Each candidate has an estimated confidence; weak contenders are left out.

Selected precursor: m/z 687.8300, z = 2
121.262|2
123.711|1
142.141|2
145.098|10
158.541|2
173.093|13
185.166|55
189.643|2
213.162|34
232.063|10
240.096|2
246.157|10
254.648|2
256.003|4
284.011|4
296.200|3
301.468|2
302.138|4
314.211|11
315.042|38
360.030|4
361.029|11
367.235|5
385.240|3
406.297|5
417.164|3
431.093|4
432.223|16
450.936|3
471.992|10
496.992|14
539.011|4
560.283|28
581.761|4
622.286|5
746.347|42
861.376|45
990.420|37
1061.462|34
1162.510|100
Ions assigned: 246.157 is y2+, 432.223 is y4+, 560.283 is y6+, 746.347 is y8+, 861.376 is y9+, 990.420 is y10+, 1061.462 is y11+, 1162.510 is y12+, 581.761 is y12++, 213.162 is b2+, 314.211 is b3+, 622.286 is y13-H2O++, 296.200 is b3-H2O+, 367.235 is b4-H2O+, 185.166 is a2+, 145.098 is int(TA-CO), 173.093 is int(TA), 302.138 is int(TAE), 417.164 is int(TAED)
ID: LVTAEDGEGAGEAR (highly likely, 90%)
Calculated monoisotopic mass: 1373.6423 Da
Share of listed intensity explained: 78%
Bond coverage: 8 of 13
Observed mass: 1373.645 Da
Residues the ladder does not order: L1-V2, G7-E8, G9-A10, G11-E12, A13-R14

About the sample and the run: Species: Homo sapiens. The spectra were recorded with HCD fragmentation.